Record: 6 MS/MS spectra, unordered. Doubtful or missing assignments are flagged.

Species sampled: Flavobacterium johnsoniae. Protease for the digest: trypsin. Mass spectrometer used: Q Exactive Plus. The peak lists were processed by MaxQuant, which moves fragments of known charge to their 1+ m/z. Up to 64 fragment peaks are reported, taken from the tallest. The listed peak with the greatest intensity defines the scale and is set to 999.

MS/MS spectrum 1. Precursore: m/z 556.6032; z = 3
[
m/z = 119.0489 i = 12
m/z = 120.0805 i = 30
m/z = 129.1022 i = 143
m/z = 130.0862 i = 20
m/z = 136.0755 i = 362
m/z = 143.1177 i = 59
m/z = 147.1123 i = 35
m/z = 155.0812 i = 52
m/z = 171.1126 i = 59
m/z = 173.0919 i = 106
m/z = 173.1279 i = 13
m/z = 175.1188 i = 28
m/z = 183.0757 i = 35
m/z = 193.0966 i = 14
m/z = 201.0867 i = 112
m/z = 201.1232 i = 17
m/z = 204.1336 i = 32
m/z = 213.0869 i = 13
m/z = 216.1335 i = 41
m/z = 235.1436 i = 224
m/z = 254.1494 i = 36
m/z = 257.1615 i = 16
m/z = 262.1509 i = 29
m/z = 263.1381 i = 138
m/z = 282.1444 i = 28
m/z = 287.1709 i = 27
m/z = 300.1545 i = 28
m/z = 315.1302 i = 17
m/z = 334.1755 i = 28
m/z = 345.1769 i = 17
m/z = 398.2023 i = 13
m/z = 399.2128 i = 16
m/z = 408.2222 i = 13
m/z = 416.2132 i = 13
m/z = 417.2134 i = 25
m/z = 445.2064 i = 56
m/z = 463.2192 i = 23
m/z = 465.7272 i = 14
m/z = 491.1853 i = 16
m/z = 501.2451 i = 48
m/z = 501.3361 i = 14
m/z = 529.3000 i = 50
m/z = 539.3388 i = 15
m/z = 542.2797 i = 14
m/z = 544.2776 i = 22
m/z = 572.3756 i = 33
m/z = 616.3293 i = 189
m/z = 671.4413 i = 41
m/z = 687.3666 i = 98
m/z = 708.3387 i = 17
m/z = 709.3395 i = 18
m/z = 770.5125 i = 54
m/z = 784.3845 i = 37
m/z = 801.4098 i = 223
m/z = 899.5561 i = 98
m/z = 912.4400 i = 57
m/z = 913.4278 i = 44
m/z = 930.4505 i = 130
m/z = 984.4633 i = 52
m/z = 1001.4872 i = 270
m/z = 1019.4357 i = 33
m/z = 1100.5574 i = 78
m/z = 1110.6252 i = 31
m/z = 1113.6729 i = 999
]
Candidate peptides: no reliable match

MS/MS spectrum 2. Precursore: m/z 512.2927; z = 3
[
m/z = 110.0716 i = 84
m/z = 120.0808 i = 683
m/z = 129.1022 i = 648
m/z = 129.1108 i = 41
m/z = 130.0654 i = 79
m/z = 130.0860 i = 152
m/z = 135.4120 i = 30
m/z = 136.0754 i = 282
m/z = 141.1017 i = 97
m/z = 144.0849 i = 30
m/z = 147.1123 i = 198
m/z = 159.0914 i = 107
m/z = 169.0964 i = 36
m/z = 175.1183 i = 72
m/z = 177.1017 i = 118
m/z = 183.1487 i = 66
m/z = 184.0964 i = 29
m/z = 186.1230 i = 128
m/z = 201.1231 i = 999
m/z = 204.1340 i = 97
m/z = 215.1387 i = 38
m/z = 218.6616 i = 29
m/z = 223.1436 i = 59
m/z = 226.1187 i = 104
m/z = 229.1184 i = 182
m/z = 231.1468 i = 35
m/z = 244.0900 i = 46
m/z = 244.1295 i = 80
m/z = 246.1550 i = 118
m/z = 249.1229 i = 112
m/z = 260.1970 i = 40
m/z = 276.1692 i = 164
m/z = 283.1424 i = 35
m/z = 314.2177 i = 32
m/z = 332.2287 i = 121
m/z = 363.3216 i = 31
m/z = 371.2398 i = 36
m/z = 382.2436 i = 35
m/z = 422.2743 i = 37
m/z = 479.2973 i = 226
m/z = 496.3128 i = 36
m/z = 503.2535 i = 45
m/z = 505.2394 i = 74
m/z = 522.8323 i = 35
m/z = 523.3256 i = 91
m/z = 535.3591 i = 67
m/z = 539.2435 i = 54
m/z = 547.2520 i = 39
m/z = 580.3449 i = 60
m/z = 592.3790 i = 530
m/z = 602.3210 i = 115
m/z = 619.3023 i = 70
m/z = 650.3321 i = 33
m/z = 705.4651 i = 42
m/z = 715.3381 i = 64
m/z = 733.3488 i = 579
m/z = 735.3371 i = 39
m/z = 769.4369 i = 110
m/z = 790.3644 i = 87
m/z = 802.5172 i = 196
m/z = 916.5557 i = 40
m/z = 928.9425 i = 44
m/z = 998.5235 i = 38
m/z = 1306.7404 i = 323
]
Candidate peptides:
#1 DLFDKNPLLFK[Carbamidomethyl]K: fair
Assignments: 147.1123 y1; 332.2287 y2; 479.2973 y3; 592.3790 y4; 705.4651 y5; 802.5172 y6; 916.5557 y7; 522.8323 y8^2+; 580.3449 y9^2+; 1306.7404 y10; 229.1184 b2; 619.3023 b5; 733.3488 b6; 602.3210 b10^2+; 129.1022 y1-H2O; 130.0860 y1-NH3; 314.2177 y2-H2O; 715.3381 b6-H2O; 201.1231 a2; 244.1295 internal DK; 505.2394 internal FDKN; 120.0808 F immonium

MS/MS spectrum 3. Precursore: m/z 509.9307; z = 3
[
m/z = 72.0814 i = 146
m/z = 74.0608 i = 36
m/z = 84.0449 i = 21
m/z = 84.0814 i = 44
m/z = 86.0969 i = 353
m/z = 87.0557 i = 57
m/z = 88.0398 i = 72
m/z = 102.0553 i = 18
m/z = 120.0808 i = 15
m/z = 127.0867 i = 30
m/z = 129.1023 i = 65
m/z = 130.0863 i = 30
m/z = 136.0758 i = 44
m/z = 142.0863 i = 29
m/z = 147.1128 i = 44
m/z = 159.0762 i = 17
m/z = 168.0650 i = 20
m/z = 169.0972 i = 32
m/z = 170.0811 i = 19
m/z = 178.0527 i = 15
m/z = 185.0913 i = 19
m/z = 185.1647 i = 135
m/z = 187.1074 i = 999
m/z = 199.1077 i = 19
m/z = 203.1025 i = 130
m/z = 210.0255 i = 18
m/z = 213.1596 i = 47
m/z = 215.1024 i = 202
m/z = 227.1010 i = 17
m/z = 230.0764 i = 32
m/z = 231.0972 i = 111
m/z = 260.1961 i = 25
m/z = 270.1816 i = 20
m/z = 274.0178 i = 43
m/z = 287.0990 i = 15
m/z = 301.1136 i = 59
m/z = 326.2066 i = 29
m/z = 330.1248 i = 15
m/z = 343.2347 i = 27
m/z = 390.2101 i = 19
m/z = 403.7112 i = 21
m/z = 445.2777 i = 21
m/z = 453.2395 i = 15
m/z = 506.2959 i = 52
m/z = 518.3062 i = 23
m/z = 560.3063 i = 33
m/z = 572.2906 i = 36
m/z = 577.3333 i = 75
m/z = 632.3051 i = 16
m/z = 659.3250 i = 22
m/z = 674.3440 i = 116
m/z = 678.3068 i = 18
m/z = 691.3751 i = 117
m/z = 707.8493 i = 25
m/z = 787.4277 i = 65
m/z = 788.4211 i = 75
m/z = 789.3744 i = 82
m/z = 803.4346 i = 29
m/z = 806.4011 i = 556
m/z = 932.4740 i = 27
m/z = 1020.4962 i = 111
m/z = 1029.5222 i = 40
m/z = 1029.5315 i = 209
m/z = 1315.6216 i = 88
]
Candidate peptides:
#1 IVGDNPED[Carbamidomethyl]IKNTR: fair
Assignments: 390.2101 y3; 518.3062 y4; 803.4346 y6; 932.4740 y7; 1029.5315 y8; 572.2906 y9^2+; 1315.6216 y11; 707.8493 y12^2+; 213.1596 b2; 270.1816 b3; 185.1647 a2; 287.0990 internal GDN; 72.0814 V immonium; 74.0608 T immonium; 84.0449 E-H2O immonium; 84.0814 K-NH3 immonium; 86.0969 L/I immonium; 87.0557 N immonium; 88.0398 D immonium; 102.0553 E immonium

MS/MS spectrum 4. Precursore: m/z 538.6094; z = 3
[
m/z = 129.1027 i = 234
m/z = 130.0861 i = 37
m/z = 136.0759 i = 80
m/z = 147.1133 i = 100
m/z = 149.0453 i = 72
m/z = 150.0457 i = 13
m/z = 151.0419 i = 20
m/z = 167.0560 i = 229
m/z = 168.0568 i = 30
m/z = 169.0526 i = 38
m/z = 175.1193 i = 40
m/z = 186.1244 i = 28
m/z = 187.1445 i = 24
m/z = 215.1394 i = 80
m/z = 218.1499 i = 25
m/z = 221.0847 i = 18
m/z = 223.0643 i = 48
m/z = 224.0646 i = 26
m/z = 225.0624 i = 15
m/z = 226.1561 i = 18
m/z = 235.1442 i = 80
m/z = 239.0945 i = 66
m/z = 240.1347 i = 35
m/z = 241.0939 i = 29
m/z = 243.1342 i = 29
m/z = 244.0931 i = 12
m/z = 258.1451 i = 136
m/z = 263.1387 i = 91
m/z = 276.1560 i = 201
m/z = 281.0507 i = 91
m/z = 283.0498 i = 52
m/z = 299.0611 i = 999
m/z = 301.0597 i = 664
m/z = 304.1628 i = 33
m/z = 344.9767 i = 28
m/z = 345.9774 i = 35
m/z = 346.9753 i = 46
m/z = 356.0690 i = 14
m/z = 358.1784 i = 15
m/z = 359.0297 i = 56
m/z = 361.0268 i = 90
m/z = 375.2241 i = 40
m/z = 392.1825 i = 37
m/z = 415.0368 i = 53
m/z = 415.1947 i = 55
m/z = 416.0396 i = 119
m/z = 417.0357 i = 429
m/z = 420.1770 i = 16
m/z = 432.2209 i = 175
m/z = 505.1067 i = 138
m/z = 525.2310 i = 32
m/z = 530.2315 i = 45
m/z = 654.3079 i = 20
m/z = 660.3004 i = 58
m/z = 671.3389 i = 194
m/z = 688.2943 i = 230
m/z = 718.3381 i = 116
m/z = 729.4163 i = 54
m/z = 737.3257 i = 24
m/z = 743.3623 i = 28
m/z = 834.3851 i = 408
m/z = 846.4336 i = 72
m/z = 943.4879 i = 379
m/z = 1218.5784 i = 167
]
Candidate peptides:
#1 KANELDPKNDD[Carbamidomethyl]VAK: speculative
#2 KANELDPKND[Carbamidomethyl]DVAK: speculative
Localization is not certain.
Assignments for the first candidate: 147.1133 y1; 218.1499 y2; 718.3381 y6; 846.4336 y7; 943.4879 y8; 743.3623 y13^2+; 671.3389 b6; 129.1027 y1-H2O; 130.0861 y1-NH3; 654.3079 b6-NH3

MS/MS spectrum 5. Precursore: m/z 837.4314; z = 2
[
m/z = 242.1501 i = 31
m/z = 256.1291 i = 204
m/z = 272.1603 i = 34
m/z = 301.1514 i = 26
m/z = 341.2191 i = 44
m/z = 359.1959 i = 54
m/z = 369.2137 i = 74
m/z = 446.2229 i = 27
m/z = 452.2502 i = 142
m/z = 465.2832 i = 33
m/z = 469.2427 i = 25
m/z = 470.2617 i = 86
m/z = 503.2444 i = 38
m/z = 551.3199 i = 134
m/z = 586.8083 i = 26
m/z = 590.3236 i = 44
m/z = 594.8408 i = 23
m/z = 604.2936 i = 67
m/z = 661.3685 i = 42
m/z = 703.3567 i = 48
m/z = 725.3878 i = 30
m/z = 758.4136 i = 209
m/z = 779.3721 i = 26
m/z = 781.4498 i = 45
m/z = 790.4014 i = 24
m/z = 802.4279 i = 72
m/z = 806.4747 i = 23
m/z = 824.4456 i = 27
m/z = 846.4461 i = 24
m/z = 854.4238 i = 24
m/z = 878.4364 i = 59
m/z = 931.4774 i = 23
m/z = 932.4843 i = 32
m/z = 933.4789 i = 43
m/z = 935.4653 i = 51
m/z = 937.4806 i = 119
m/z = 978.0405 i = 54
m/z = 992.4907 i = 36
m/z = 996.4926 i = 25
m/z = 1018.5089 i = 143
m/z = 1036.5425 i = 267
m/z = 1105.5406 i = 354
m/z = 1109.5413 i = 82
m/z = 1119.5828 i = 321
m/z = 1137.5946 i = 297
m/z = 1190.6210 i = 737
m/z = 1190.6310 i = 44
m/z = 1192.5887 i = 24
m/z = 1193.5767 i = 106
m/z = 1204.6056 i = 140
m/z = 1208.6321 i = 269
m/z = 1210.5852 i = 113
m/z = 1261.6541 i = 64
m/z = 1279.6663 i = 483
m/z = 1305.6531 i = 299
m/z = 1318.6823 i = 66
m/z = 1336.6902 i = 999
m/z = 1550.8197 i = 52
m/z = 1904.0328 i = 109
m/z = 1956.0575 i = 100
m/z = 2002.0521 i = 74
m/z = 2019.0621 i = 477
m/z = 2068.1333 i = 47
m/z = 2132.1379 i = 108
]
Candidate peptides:
#1 [Formyl]-GLGITVSSEVVTGSPDK: good
Assignments: 359.1959 y3; 446.2229 y4; 503.2444 y5; 604.2936 y6; 703.3567 y7; 802.4279 y8; 931.4774 y9; 1018.5089 y10; 1105.5406 y11; 1204.6056 y12; 1305.6531 y13; 256.1291 b3; 369.2137 b4; 470.2617 b5; 452.2502 b5-H2O; 551.3199 b6-H2O; 725.3878 b8-H2O; 854.4238 b9-H2O; 341.2191 a4; 272.1603 internal GIT

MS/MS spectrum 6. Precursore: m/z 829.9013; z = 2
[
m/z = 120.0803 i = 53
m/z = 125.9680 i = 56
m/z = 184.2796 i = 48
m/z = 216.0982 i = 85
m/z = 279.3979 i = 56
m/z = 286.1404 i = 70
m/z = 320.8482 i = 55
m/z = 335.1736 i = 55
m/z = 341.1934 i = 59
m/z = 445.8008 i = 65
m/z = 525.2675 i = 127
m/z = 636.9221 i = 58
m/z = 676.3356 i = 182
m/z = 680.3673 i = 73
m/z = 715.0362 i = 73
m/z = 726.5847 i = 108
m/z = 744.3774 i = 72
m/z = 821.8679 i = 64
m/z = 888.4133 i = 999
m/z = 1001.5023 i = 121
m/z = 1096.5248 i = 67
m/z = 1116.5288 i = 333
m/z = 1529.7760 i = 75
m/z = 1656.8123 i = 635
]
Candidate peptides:
#1 EVTNVDLPN[Deamidated]GGTTNAR: good
Assignments: 676.3356 y7; 888.4133 y9; 1001.5023 y10; 1116.5288 y11; 1529.7760 y15; 525.2675 b5-H2O; 216.0982 internal TN